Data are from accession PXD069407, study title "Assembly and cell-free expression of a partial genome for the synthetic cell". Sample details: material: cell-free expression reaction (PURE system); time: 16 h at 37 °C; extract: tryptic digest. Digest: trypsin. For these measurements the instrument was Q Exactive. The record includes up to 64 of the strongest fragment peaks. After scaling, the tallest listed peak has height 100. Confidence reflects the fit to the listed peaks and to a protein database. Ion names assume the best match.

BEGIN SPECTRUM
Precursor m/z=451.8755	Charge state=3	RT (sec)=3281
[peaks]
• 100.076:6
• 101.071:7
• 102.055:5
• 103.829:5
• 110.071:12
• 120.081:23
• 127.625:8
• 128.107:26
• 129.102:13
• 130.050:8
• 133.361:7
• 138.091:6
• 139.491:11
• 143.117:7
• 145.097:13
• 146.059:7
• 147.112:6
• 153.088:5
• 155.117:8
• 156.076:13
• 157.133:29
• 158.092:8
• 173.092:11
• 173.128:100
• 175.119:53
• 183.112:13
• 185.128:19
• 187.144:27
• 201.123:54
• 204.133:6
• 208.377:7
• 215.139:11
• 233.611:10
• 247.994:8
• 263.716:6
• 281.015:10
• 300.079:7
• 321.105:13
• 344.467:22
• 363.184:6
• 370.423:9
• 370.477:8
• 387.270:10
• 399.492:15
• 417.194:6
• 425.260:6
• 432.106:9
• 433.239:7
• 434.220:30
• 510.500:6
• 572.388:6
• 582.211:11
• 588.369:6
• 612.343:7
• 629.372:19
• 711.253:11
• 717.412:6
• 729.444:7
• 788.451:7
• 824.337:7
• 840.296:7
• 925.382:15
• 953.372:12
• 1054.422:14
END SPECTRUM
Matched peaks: immonium Q (101.071), immonium E (102.055), y1-NH3 (158.092), a2 (173.128), y1 (175.119), b2-H2O (183.112), b2 (201.123), y3 (711.253), y4 (840.296), y5 (953.372), y6 (1054.422)
ID: VTVTLEC(gsh)QR [90%]
Modified residues: glutathionylation on C7
Monoisotopic mass: 1352.6064 Da
Error: -1.3 ppm
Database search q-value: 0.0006